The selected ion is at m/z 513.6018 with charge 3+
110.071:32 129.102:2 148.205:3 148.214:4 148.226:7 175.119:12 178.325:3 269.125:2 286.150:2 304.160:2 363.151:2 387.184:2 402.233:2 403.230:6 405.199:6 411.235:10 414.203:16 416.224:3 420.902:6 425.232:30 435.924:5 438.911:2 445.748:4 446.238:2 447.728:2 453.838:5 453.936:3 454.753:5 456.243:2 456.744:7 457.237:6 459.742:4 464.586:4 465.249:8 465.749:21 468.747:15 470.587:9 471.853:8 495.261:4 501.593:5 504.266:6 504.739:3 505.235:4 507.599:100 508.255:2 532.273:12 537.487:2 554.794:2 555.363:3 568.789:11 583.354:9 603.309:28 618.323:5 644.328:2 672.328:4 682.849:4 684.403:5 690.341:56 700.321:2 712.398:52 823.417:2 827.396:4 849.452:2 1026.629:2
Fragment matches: 175.119 (y(1) +R); 304.160 (y(2) +E); 403.230 (y(3) +V); 532.273 (y(4) +E); 603.309 (y(5) +A); 690.341 (y(6) +S); 827.396 (y(7) +H); 414.203 (y(7)²⁺); 470.587 (y(12)³⁺); 286.150 (b(2) +ER); 583.354 (b(5) +LIA); 712.398 (b(6) +E); 849.452 (b(7) +H); 425.232 (b(7)²⁺); 468.747 (b(8)²⁺ +S); 504.266 (b(9)²⁺ +A); 568.789 (b(10)²⁺ +E); 618.323 (b(11)²⁺ +V); 682.849 (b(12)²⁺ +E); 672.328 (y(6)-H2O); 405.199 (y(7)-H2O²⁺); 505.235 (y(9)-H2O²⁺); 269.125 (b(2)-NH3); 416.224 (b(7)-H2O²⁺); 459.742 (b(8)-H2O²⁺); 495.261 (b(9)-H2O²⁺); 555.363 (a(5)); 684.403 (a(6)); 507.599 (precursor-H2O³⁺); 387.184 (int(SAEV)); 110.071 (imm(H))
Likeliest peptide: ERLIAEHSAEVER 0.99
Molecular formula: C64H107N21O23; Calculated mass: 1537.7849 Da; Precursor mass error: -0.8 ppm; Bond coverage: 10 of 12; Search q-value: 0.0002; Order taken from the database: L3-A5

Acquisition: The study's record names Yarrowia lipolytica and Rhodotorula toruloides. The sample: strain: IFO0880; material: cells; method: label-free data-dependent acquisition, Orbitrap Fusion Lumos. Protease used: trypsin. MS2 fragmentation method: HCD.